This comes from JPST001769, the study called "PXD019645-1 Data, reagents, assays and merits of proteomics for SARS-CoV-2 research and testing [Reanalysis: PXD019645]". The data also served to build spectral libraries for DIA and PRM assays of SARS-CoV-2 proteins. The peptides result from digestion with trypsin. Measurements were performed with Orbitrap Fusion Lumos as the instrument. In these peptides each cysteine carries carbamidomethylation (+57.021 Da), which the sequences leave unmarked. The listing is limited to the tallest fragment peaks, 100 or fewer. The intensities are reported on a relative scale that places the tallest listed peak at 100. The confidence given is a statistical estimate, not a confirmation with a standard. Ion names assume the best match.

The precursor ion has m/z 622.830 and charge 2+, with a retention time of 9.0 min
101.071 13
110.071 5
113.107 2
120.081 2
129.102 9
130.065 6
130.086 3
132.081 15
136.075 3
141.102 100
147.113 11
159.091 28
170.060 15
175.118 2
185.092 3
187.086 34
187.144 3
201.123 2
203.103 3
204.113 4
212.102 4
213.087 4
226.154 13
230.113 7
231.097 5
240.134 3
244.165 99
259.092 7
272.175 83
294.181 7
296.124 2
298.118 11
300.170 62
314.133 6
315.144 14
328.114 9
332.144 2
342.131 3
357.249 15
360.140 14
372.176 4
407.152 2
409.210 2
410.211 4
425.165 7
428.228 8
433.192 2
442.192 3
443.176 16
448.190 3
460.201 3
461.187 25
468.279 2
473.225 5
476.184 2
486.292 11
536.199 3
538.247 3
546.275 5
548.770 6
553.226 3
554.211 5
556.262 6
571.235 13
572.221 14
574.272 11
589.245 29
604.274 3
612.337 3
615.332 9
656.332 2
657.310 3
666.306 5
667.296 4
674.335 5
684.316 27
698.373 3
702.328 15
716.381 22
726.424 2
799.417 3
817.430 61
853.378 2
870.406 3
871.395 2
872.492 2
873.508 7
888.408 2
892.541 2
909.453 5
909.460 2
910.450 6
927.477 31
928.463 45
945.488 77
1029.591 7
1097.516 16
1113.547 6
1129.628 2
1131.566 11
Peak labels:
immonium Q: 101.071
y1-H2O: 129.102
y1-NH3: 130.086
y1: 147.113
immonium W: 159.091
int. TT-H2O: 185.092
int. TT: 203.103
int. QT-H2O: 212.102
int. TE-H2O: 213.087
y2-H2O: 226.154
int. QT: 230.113
int. TE: 231.097
y2: 244.165
int. EE: 259.092
a2: 272.175
b2: 300.170
int. TTE-H2O: 314.133
int. WQ: 315.144
int. TTE: 332.144
int. TEE-H2O: 342.131
y3: 357.249
int. TEE: 360.140
int. EEI: 372.176
b3: 428.228
int. QTTE: 460.201
int. TTEE: 461.187
y4-H2O: 468.279
int. TEEI: 473.225
y4: 486.292
y5: 615.332
y6-H2O: 698.373
y6: 716.381
y7-H2O: 799.417
y7: 817.430
b7-H2O: 870.406
b7: 888.408
y8-H2O: 927.477
y8-NH3: 928.463
y8: 945.488
y9-H2O: 1113.547
y9: 1131.566
Peptide call: LWQTTEEIPK, probability 0.99
Order not shown by the fragments: none